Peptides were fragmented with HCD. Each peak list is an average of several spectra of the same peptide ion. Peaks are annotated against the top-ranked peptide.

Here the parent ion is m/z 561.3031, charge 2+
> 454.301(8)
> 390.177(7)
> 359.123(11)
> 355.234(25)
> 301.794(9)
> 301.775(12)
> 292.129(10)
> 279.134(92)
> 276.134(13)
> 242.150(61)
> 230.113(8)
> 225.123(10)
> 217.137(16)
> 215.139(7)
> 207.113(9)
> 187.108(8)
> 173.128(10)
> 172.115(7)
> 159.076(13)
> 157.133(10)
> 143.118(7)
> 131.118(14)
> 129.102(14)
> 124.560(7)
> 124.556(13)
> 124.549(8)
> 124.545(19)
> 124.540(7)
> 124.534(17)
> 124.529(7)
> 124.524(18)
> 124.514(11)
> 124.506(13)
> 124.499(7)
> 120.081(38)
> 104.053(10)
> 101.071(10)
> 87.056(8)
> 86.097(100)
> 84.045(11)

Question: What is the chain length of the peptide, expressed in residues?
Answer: 9 residues.

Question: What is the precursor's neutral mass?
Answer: 1120.592 Da, found by subtracting 1.00728 from the m/z and multiplying the difference by 2.

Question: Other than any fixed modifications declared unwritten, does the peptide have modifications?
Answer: None.

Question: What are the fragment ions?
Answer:
| m/z | ion |
|---|---|
| 279.134 | y2 +PY |
| 242.150 | b2 +IQ |
| 355.234 | b3 +I |
| 454.301 | b4 +V |
| 225.123 | b2-NH3 |
| 276.134 | FQ internal |
| 390.177 | FQN internal |
| 84.045 | imm Q-NH3 |
| 86.097 | imm L/I |
| 87.056 | imm N |
| 101.071 | imm Q |
| 120.081 | imm F |

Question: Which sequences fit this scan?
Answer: IQIVFQNPY - 99%

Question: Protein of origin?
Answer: Dipeptide transport ATP-binding protein DppF (dppF, P37313), residues 101 to 109.